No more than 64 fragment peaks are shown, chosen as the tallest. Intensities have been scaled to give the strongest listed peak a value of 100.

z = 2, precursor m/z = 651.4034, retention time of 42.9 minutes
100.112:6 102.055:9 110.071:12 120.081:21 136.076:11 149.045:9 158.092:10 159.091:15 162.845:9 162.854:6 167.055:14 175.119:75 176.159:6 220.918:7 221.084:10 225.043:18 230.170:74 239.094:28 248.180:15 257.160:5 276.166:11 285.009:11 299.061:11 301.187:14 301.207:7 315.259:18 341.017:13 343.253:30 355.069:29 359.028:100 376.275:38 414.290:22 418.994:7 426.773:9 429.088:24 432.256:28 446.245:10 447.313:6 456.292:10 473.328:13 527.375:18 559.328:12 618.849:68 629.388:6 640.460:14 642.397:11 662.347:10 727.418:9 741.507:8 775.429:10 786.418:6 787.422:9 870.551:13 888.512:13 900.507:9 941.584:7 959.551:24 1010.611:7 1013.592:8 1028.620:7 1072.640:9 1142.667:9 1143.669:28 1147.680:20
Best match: [TMT6plex]-LALITEASVR
Assignment confidence: 99%
Modified residues: a TMT 6/10/11-plex tag on the N-terminus
Error: +0.4 ppm
Annotation: {"102.06": "imm E", "158.09": "y1-NH3", "175.12": "y1", "230.17": "intact tag", "257.16": "y2-NH3", "315.26": "a1", "343.25": "b1", "414.29": "b2", "432.26": "y4", "527.38": "b3", "640.46": "b4", "642.40": "precursor-H2O++", "662.35": "y6", "741.51": "b5", "775.43": "y7", "870.55": "b6", "888.51": "y8", "941.58": "b7", "959.55": "y9", "1010.61": "b8-H2O", "1028.62": "b8"}

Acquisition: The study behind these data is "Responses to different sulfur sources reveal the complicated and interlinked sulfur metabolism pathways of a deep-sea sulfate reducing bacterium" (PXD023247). This one is from Oceanidesulfovibrio marinus. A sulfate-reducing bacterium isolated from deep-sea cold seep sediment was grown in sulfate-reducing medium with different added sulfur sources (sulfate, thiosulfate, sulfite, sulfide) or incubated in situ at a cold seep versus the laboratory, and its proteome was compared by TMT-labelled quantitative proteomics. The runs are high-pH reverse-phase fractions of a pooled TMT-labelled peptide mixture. Sample conditions: run type: fraction series; strain: CS1; material: cells. Digestion was done with trypsin. Spectra from Q Exactive Plus, fragmentation method HCD.